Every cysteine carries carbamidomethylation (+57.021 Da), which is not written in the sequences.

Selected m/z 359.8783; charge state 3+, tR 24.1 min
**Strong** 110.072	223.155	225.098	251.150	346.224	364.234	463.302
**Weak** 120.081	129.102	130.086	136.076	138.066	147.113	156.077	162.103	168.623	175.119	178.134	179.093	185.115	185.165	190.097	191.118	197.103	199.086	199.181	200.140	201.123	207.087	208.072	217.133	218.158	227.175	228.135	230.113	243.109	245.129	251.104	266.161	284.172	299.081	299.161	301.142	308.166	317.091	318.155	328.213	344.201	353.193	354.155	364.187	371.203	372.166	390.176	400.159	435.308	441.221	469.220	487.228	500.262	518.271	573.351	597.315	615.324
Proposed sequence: HILVPFSHK
Chance of being right: 0.99
Mods: none; Molecular formula: C52H80N14O11; Monoisotopic mass: 1076.6131 Da; Cleavages seen: 7 of 8; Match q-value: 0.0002; Precursor neutral mass: 1076.613 Da
Identified fragments: imm(H) = 110.072, imm(F) = 120.081, y1-18 = 129.102, y1-17 = 130.086, y1 = 147.113, int SH-28 = 197.103, int IL-28 = 199.181, int SH-18 = 207.087, int PF-28 = 217.133, a2 = 223.155, int SH = 225.098, int IL = 227.175, int PF = 245.129, b2 = 251.150, y2-18 = 266.161, y2 = 284.172, y5-18^2 = 299.161, y5^2 = 308.166, b3-18 = 346.224, y3-18 = 353.193, int FSH-18 = 354.155, b3 = 364.234, y3 = 371.203, int FSH = 372.166, a4 = 435.308, b4 = 463.302, int PFSH = 469.220, y4-18 = 500.262, y4 = 518.271, y5-18 = 597.315, y5 = 615.324

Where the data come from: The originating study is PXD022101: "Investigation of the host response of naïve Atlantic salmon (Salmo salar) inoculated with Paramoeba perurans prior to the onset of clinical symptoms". The specimen is from Salmo salar. Experimental condition: material: blood serum. Digested with trypsin. MS2 spectra: HCD, acquired on Q Exactive.